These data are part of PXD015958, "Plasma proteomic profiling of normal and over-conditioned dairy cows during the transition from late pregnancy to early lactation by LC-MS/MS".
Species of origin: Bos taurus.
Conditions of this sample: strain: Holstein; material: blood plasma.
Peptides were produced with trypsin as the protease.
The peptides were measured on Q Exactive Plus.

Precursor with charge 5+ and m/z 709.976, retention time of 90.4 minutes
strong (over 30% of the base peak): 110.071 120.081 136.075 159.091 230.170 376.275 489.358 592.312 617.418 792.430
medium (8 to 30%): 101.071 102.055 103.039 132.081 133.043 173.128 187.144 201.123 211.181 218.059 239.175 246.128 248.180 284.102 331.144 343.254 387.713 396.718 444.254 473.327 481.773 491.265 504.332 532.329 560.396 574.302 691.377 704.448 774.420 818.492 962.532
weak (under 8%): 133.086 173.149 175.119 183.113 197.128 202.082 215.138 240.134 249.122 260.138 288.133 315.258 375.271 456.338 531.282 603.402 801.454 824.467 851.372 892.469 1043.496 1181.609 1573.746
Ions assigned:
376.275,y1 +K(+229.16)
489.358,y2 +L
560.396,y3 +A
617.418,y4 +G
704.448,y5 +S
818.492,y6 +N
491.265,b3 +(+229.16)-SSS
592.312,b4 +T
691.377,b5 +V
792.430,b6 +T
962.532,b8 +LG
574.302,b4-H2O
774.420,b6-H2O
173.128,int. TV-CO
183.113,int. TV-H2O
187.144,int. TL-CO
197.128,int. PV
201.123,int. TV
202.082,int. NS
215.138,int. TL
218.059,int. GC(+57.02)
260.138,int. TW-CO
288.133,int. TW
331.144,int. LGC(+57.02)
102.055,imm. E
133.043,imm. C(cam)
136.075,imm. Y
159.091,imm. W
230.170,whole tag
Rank 1: (+229.16)-SSSTVTLGC(+57.02)LVSSYM(+15.99)PEPVTVTWNSGALK(+229.16)
Match probability: 85%
Modifications: a TMT 6/10/11-plex tag on the N-terminus, carbamidomethylation on C9, oxidation on M15 and a TMT 6/10/11-plex tag on K29
Formula: C150[13C]8H255N35[15N]2O50S2
Theoretical neutral mass: 3544.8199 Da
Bonds covered: 11 of 28
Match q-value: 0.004
Neutral mass: 3544.844 Da
Residues whose order the peaks leave open: S1-S3, L7-G8, C9-W23